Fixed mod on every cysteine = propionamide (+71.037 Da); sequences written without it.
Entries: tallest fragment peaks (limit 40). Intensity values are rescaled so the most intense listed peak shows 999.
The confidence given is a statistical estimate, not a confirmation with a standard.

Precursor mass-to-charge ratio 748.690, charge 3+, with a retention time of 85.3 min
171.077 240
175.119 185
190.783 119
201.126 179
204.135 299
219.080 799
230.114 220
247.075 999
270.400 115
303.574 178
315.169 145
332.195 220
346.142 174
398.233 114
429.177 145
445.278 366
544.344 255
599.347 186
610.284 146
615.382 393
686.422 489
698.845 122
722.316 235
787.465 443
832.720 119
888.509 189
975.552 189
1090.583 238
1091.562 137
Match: DMVTQFMETADSTTAAVLQGK
Conf.: 99%
Mods: none
Theoretical neutral mass: 2243.0450 Da
Explained intensity: 78%
Bonds covered: 13 of 20
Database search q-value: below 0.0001
Protein match: Microtubule actin crosslinking factor 1 (MACF1, A0AAA9T0L5)
Location: 4171-4191
Residues whose order the peaks leave open: D1-M2, T4-F6, M7-A10, G20-K21
Explained peaks: {"int VT": 201.126, "y2": 204.135, "a2": 219.080, "int TQ": 230.114, "b2": 247.075, "y3-NH3": 315.169, "y3": 332.195, "b3": 346.142, "b4-H2O": 429.177, "y4": 445.278, "y5": 544.344, "y6": 615.382, "y7": 686.422, "b6": 722.316, "y8": 787.465, "y9": 888.509, "y10": 975.552, "y11": 1090.583}

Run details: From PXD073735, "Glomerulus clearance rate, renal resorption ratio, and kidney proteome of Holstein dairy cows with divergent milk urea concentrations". The sample material stems from Bos taurus. Sample conditions: strain: German Holstein; material: kidney cortex and medulla; medium: total mixed ration, 15% crude protein. Proteolysis was carried out with trypsin. Analysis was carried out on Q Exactive HF.